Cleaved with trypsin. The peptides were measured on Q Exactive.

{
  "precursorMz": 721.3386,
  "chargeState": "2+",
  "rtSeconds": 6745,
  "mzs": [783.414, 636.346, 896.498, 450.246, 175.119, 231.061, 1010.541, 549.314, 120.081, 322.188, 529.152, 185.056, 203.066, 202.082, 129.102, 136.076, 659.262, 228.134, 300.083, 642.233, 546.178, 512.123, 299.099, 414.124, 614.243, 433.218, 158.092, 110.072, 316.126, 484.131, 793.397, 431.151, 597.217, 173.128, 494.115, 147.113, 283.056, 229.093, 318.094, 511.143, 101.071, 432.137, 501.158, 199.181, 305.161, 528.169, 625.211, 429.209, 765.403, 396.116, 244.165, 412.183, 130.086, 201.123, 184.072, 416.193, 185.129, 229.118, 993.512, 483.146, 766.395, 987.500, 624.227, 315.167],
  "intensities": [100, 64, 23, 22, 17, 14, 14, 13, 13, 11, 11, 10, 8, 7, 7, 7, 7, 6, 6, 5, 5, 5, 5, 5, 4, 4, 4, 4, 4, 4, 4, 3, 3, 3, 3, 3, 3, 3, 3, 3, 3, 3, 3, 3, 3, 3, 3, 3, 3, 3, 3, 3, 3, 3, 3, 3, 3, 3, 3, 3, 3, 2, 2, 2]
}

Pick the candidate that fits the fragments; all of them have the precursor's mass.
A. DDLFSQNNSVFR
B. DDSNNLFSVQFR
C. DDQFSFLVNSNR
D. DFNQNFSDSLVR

DDSNNLFSVQFR, option B. b and y ion matches: 3 for A, 13 for B, 2 for C and 1 for D.

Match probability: 99%
Matched peaks: Q immonium (101.071) | F immonium (120.081) | y1-NH3 (158.092) | y1 (175.119) | internal SN-H2O (184.072) | internal SN (202.082) | a2 (203.066) | internal NL (228.134) | internal NN (229.093) | b2 (231.061) | b3-H2O (300.083) | y2-NH3 (305.161) | internal SVQ (315.167) | internal SNN (316.126) | b3 (318.094) | y2 (322.188) | b4-H2O (414.124) | internal SNNL (429.209) | internal DSNN (431.151) | b4 (432.137) | y3-NH3 (433.218) | y3 (450.246) | b5-H2O (528.169) | b5-NH3 (529.152) | b5 (546.178) | y4 (549.314) | y5 (636.346) | b6-NH3 (642.233) | b6 (659.262) | y6-H2O (765.403) | y6-NH3 (766.395) | y6 (783.414) | y7 (896.498) | y8-NH3 (993.512) | y8 (1010.541)